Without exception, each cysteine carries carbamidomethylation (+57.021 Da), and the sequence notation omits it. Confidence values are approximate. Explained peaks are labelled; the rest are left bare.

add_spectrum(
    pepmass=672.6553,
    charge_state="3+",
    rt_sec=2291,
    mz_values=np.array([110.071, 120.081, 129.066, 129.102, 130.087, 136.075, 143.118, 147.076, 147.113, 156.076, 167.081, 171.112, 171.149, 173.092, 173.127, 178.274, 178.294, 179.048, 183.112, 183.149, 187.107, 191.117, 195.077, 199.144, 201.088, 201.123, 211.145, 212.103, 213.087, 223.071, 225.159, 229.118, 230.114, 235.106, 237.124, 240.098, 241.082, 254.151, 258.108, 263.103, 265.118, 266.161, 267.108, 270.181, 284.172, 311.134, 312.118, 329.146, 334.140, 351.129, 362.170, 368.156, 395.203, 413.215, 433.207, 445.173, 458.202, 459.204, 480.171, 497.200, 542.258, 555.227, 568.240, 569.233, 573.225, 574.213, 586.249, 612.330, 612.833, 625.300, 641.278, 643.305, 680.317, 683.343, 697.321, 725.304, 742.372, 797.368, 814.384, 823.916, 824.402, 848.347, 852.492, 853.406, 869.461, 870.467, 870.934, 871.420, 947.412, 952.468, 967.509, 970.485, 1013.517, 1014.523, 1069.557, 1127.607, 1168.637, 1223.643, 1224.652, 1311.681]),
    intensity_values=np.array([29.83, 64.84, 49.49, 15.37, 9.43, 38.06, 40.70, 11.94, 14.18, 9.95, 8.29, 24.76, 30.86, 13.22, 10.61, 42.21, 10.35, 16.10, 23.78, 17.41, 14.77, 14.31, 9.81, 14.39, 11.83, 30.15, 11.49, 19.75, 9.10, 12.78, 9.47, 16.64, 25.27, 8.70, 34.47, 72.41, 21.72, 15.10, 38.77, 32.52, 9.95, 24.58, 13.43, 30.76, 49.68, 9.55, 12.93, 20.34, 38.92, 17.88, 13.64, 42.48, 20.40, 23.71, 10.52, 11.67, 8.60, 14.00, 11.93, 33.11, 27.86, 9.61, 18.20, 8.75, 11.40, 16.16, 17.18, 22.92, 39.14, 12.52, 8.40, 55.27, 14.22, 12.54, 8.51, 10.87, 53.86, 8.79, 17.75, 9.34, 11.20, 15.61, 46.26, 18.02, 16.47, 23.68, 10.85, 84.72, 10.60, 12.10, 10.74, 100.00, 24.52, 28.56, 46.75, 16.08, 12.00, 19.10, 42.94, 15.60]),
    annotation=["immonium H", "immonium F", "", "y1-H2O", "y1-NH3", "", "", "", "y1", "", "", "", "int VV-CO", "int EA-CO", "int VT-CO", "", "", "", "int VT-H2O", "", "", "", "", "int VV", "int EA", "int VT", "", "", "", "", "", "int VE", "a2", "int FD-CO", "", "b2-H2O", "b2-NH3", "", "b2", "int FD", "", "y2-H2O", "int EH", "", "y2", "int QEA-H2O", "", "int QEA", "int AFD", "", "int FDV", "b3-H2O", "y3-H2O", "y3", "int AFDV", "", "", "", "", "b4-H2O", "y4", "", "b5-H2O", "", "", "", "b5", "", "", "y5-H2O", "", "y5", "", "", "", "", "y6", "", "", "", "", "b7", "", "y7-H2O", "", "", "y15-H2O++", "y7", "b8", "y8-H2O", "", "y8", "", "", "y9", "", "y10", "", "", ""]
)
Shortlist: {"EQQEAFDVVVEVTEEHK": 0.99}
Mods: none
Chemical formula: C87H134N22O33
Precursor error: -2.1 ppm
Intensity explained: 56%
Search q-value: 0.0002
Protein match: Protocadherin Fat 1 (FAT1, Q14517)
Residues whose order the peaks leave open: E1-Q2, Q3-A5, F6-D7

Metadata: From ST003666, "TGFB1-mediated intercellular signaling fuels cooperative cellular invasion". Sample from Homo sapiens. Peptides were generated by digestion with trypsin. Spectra were recorded on Thermo Orbitrap Fusion Lumos Tribrid using HCD fragmentation.